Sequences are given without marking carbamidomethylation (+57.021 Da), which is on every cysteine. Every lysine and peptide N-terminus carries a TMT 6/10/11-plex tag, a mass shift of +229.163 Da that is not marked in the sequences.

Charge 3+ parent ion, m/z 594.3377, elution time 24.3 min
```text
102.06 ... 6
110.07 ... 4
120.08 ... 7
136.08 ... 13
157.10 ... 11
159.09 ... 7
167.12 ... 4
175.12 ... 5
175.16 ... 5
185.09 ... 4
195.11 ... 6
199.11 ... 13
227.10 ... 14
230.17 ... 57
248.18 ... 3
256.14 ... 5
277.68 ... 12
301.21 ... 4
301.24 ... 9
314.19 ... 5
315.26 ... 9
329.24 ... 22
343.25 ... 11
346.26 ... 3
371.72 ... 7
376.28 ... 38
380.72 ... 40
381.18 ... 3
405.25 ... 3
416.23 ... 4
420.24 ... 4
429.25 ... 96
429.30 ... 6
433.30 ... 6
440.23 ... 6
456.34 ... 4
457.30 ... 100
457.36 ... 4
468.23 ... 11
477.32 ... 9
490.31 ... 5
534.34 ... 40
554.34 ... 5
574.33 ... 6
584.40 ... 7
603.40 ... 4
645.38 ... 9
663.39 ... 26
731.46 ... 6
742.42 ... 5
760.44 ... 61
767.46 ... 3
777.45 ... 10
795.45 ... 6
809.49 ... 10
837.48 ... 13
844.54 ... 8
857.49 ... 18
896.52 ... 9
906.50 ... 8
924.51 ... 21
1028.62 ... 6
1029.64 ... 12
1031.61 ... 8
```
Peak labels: 376.28 y1, 477.32 y2, 534.34 y3, 663.39 y4, 760.44 y5, 380.72 y5(2+), 857.49 y6, 429.25 y6(2+), 329.24 b1, 457.30 b2, 554.34 b3, 837.48 b5, 924.51 b6, 645.38 y4-H2O, 742.42 y5-H2O, 371.72 y5-H2O(2+), 420.24 y6-H2O(2+), 906.50 b6-H2O, 301.24 a1, 429.30 a2, 809.49 a5, 896.52 a6, 157.10 internal SP-CO, 167.12 internal PP-CO, 185.09 internal SP, 195.11 internal PP, 199.11 internal PE-CO, 227.10 internal PE, 468.23 internal PPWS, 102.06 immonium E, 159.09 immonium W, 230.17 tag ion
Candidate peptides:
* VQPPWSPPEGTK (prob. 99%)
Modifications: only the fixed ones
Calculated mass: 1779.9925 Da
Error: -0.7 ppm
Share of listed intensity explained: 78%
Bond coverage: 10 of 11
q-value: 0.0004
Stretches of unproven order: P4-W5

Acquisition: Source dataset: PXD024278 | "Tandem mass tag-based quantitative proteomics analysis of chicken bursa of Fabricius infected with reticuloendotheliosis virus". The sample under study is from Gallus gallus. Recorded for this sample: strain: specific-pathogen-free chicken; material: bursa of Fabricius; fraction: 5. Proteins were digested with trypsin. Setup: Q Exactive Plus, HCD.